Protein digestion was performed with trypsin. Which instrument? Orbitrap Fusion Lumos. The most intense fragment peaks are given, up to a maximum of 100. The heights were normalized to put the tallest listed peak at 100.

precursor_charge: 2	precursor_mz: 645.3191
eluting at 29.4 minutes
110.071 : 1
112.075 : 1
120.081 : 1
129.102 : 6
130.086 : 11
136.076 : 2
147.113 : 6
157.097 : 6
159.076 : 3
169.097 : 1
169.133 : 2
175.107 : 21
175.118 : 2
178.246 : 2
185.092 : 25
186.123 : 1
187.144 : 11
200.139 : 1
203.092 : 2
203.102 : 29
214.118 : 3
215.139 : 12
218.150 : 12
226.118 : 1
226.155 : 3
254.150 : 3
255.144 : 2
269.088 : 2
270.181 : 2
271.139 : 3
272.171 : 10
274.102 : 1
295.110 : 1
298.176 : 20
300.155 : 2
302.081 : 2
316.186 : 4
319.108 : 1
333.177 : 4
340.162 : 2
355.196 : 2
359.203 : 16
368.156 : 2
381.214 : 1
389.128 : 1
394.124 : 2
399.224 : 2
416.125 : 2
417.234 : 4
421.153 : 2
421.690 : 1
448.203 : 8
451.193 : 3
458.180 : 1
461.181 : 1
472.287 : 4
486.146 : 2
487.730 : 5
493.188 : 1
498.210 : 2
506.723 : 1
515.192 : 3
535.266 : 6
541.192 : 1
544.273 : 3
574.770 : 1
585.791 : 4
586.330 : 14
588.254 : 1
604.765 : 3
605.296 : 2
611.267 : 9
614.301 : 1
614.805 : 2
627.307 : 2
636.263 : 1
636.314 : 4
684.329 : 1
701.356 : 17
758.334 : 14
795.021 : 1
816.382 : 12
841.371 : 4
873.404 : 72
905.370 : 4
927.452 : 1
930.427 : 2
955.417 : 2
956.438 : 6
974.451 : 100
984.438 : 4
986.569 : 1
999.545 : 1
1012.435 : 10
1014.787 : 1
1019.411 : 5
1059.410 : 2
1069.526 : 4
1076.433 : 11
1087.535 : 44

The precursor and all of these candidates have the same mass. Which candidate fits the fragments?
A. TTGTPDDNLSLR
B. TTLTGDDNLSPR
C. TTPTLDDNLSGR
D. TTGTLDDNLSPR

Final answer: B, TTLTGDDNLSPR.

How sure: 0.99
Peak identities: 159.076 (internal-TG) | 175.107 (a2) | 175.118 (y1) | 185.092 (b2-18) | 187.144 (internal-TL-28) | 203.102 (b2) | 215.139 (internal-TL) | 255.144 (y2-17) | 272.171 (y2) | 274.102 (internal-TGD) | 298.176 (b3-18) | 316.186 (b3) | 359.203 (y3) | 389.128 (internal-TGDD) | 399.224 (b4-18) | 417.234 (b4) | 472.287 (y4) | 487.730 (y9^2+) | 535.266 (y10-18^2+) | 544.273 (y10^2+) | 585.791 (y11-18^2+) | 586.330 (y5) | 636.314 (precursor-18^2+) | 684.329 (y6-17) | 701.356 (y6) | 816.382 (y7) | 873.404 (y8) | 956.438 (y9-18) | 974.451 (y9) | 1069.526 (y10-18) | 1087.535 (y10)